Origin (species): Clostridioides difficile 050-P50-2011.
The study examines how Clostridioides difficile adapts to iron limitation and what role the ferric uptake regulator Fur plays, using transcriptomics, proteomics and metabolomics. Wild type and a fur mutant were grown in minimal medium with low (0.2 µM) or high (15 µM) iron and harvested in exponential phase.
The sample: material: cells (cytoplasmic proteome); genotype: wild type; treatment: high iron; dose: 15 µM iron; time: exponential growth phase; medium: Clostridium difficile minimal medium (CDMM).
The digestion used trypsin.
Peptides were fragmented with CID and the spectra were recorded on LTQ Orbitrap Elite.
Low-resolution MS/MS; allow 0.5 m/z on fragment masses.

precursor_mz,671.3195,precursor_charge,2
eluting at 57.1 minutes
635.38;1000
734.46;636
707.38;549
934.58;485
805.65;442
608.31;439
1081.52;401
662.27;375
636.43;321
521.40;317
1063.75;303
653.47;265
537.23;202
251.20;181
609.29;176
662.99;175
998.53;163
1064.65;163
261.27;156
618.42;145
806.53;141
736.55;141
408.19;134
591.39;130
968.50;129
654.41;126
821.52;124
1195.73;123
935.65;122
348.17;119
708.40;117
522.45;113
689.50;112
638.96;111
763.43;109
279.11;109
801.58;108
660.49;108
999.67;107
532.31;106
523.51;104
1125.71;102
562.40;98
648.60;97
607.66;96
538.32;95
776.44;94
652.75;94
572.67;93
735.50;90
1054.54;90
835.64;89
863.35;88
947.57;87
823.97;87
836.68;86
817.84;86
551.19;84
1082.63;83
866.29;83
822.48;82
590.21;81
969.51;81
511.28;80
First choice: DYEEAVNFINK
Confidence in the match: very high, 99%
PTMs: none; Calculated monoisotopic mass: 1340.6248 Da; Error: -0.3 ppm; Intensity explained: 70%; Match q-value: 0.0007
Peak annotations: a2 251.20 | y2 261.27 | b2 279.11 | b3 408.19 | y4 521.40 | y4 isotope 522.45 | y9^2 532.31 | b4 537.23 | b4 isotope 538.32 | b5-18 590.21 | b5 608.31 | b5 isotope 609.29 | y5-17 618.42 | y5 635.38 | y5 isotope 636.43 | parent-18^2 662.27 | b6 707.38 | b6 isotope 708.40 | y6 734.46 | y6 isotope 735.50 | y7 805.65 | y7 isotope 806.53 | b7 821.52 | b7 isotope 822.48 | y8 934.58 | y8 isotope 935.65 | b8 968.50 | b8 isotope 969.51 | y9 1063.75 | y9 isotope 1064.65 | b9 1081.52 | b9 isotope 1082.63 | b10 1195.73